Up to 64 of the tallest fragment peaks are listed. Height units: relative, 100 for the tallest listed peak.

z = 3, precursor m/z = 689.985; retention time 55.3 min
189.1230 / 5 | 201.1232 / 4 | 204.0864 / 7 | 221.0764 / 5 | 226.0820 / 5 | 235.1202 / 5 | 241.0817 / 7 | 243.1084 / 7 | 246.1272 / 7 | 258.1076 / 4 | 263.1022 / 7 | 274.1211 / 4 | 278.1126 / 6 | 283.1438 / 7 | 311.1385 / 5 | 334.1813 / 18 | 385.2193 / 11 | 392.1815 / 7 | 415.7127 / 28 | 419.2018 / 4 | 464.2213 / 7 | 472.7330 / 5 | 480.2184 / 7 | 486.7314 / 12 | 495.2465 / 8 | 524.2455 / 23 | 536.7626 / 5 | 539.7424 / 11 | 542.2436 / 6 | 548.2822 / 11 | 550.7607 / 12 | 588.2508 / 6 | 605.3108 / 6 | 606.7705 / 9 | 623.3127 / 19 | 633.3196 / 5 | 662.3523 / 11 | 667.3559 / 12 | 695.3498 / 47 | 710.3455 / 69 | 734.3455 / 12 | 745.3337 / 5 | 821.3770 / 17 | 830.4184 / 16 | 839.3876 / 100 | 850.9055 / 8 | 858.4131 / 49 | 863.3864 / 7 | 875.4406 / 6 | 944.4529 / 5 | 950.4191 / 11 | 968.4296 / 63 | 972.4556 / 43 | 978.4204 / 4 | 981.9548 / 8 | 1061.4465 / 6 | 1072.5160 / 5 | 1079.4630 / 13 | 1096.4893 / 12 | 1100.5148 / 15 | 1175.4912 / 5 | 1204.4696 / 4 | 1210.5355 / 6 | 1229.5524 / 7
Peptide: LDRYFYNQEESVRFDS - 99%
Modifications: none
Calculated mass: 2066.9334 Da
Share of listed intensity explained: 76%
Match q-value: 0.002
Protein match: HLA class II histocompatibility antigen, DRB1 beta chain (HLA-DRB1, P01911)
Location: 56-71
Stretches of unproven order: L1-R3
Fragment matches: 839.3876 [y7+] | 710.3455 [y6+] | 968.4296 [y8+] | 858.4131 [b6+] | 695.3498 [b5+] | 972.4556 [b7+] | 524.2455 [y4+] | 623.3127 [y5+] | 821.3770 [y7-H2O+] | 830.4184 [a6+] | 1100.5148 [b8+] | 1079.4630 [y9-NH3+] | 486.7314 [b7++] | 1096.4893 [y9+] | 550.7607 [b8++] | 667.3559 [a5+] | 548.2822 [b4+] | 950.4191 [y8-H2O+] | 385.2193 [b3+] | 539.7424 [y9-H2O++] | 606.7705 [b9-NH3++] | 981.9548 [b15++] | 850.9055 [b13++] | 243.1084 [NQ internal] | 1229.5524 [b9+] | 283.1438 [YF-CO internal] | 263.1022 [FD internal] | 542.2436 [b8-NH3++] | 278.1126 [YN internal] | 1210.5355 [y10+] | 221.0764 [y2+] | 1072.5160 [a8+] | 311.1385 [YF internal] | 419.2018 [RFD internal] | 201.1232 [a2+] | 258.1076 [QE internal]

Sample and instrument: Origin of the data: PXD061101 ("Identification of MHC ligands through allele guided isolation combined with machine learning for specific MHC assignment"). Origin (species): Homo sapiens. The experiment did not involve protease digestion of the sample. MS2 spectra: HCD, acquired on Q Exactive.